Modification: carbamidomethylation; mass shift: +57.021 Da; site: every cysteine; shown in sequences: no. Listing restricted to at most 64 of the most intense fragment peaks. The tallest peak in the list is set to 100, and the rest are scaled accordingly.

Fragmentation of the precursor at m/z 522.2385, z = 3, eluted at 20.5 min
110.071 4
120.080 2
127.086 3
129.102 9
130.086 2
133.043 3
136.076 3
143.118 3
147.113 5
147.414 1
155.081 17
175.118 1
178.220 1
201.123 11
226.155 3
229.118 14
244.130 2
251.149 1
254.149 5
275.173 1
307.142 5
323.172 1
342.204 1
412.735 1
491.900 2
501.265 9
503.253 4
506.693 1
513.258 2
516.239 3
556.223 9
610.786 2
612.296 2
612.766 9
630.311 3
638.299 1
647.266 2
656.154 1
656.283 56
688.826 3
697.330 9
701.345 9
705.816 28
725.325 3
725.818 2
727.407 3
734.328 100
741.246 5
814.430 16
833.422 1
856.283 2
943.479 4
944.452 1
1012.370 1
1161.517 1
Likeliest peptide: PGVSLVRDGCGCCK
ID confidence: 0.99
Alternative assignments: none found
Intensity explained: 72%
Bonds covered: 9 of 13
Neutral mass: 1563.694 Da
Termini: one end was not made by the enzyme
Peak labels:
127.086,a2
129.102,y1-H2O
130.086,y1-NH3
133.043,immonium C(cam)
147.113,y1
155.081,b2
201.123,int SL
226.155,a3
244.130,int GVS
254.149,b3
307.142,y2
323.172,b4-H2O
412.735,b8(2+)
506.693,y8(2+)
516.239,precursor-H2O(3+)
556.223,y9(2+)
612.766,y10(2+)
656.283,y11(2+)
705.816,y12(2+)
725.325,y13-H2O(2+)
725.818,y13-NH3(2+)
734.328,y13(2+)
741.246,y6
1012.370,y8

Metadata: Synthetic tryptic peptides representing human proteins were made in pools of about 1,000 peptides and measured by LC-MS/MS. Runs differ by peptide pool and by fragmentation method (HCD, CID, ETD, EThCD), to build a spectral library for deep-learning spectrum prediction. Recorded for this sample: run type: standard; material: synthetic tryptic peptide pool. Mass spectrometer Orbitrap Fusion ETD, fragmentation HCD. Origin: chemical peptide synthesis.